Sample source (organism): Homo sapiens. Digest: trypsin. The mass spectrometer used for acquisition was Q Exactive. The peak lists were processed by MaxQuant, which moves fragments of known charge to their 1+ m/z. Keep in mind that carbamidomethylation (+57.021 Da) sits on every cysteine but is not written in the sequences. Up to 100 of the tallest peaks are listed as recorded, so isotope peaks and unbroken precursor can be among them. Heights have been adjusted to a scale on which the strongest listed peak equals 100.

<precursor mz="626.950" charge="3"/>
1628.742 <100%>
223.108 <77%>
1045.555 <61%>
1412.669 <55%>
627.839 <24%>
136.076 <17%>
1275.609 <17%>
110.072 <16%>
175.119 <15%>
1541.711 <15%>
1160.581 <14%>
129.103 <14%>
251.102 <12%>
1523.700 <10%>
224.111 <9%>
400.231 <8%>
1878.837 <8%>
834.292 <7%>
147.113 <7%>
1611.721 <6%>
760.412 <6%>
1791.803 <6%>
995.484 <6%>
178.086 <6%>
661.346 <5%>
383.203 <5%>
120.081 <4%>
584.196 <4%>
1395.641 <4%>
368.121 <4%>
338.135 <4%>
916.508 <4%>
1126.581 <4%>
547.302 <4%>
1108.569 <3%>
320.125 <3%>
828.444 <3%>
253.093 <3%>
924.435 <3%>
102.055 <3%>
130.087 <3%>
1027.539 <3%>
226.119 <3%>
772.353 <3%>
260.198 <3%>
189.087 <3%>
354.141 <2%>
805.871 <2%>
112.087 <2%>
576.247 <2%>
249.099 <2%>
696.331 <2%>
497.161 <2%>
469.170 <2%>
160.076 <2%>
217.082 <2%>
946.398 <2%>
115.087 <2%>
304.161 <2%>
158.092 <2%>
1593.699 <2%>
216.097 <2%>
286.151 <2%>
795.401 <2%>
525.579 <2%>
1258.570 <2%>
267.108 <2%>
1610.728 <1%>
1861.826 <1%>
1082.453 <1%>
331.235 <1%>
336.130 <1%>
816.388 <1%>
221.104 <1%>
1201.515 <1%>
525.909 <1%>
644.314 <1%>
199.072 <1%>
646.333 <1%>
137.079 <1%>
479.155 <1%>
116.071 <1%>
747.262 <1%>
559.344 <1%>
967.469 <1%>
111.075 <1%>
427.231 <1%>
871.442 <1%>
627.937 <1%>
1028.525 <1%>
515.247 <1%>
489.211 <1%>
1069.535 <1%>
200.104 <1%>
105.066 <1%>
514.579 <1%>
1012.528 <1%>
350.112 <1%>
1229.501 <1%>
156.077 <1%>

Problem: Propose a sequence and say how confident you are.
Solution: SYSEHDDERVNFPQR (99%)

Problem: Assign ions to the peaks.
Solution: 1628.742 y13, 223.108 a2, 1045.555 y8, 1412.669 y11, 136.076 immonium Y, 1275.609 y10, 110.072 immonium H, 175.119 y1, 1541.711 y12, 1160.581 y9, 251.102 b2, 1523.700 y12-H2O, 224.111 a2 M+1, 400.231 y3, 1878.837 precursor, 834.292 b7, 1611.721 y13-NH3, 760.412 y6, 1791.803 y14, 661.346 y5, 383.203 y3-NH3, 120.081 immonium F, 1395.641 y11-NH3, 368.121 internal HDD, 338.135 b3, 916.508 y7, 547.302 y4, 320.125 b3-H2O, 253.093 internal HD, 102.055 immonium E, 1027.539 y8-H2O, 226.119 internal PQ, 189.087 internal SE-CO, 354.141 internal SEH, 805.871 y13-H2O^2, 112.087 immonium R-NH3, 249.099 internal EH-H2O, 497.161 internal EHDD, 469.170 internal SEHD, 217.082 internal SE, 158.092 y1-NH3, 286.151 y2-NH3, 267.108 internal EH, 1610.728 y13-H2O, 336.130 internal SEH-H2O, 644.314 y5-NH3, 199.072 internal SE-H2O, 137.079 immonium Y M+1, 111.075 immonium H M+1, 1028.525 y8-NH3, 514.579 y12^3